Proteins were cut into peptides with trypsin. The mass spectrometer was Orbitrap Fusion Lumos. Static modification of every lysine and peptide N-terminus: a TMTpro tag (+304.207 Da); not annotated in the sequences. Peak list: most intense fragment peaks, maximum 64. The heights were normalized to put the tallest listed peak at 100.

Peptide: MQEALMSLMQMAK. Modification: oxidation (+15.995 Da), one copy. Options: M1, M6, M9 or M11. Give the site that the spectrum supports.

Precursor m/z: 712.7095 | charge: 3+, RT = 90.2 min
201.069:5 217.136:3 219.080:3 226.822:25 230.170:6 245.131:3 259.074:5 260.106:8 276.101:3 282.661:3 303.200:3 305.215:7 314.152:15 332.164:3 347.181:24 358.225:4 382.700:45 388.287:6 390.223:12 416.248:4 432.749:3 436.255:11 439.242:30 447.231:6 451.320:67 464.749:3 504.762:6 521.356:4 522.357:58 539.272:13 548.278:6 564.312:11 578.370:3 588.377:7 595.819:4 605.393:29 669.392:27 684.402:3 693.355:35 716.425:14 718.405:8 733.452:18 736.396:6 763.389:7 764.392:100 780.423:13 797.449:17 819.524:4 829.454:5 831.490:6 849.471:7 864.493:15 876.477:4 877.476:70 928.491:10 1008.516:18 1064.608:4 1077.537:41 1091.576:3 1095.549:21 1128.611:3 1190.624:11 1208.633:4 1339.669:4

It is on M11, making the peptide MQEALMSLMQM(+15.99)AK. Placement on M11 fits y3 at 669.392, y4 at 797.449 and b9 at 1339.669; placement on M9 does not. Take y3 at 669.392, b6 at 1008.516 and b7 at 1095.549: this evidence fits M11 and not M6. Supporting ion data: b3 at 693.355, b4 at 764.392 and b5 at 877.476. Fit: M11, not M1.

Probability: 0.99
Matched peaks: b4 = 764.392; b5 = 877.476; y1 = 451.320; y2 = 522.357; b7-18 = 1077.537; b3 = 693.355; y3-64 = 605.393; y3 = 669.392; b7 = 1095.549; y4-64 = 733.452; b6 = 1008.516; y4 = 797.449; y5-64 = 864.493; LMS-18 internal = 314.152; y4-17 = 780.423; b8-18 = 1190.624; b1 = 436.255; b2 = 564.312; y5 = 928.491; MQ internal = 260.106; tag ion = 305.215; a4 = 736.396; MS-18 internal = 201.069; b8 = 1208.633; y7-64 = 1064.608; b9 = 1339.669; y7 = 1128.611; LMS internal = 332.164; LM-28 internal = 217.136; y5^2 = 464.749; y5-64^2 = 432.749; MS internal = 219.080; LM internal = 245.131; QM(+15.99) internal = 276.101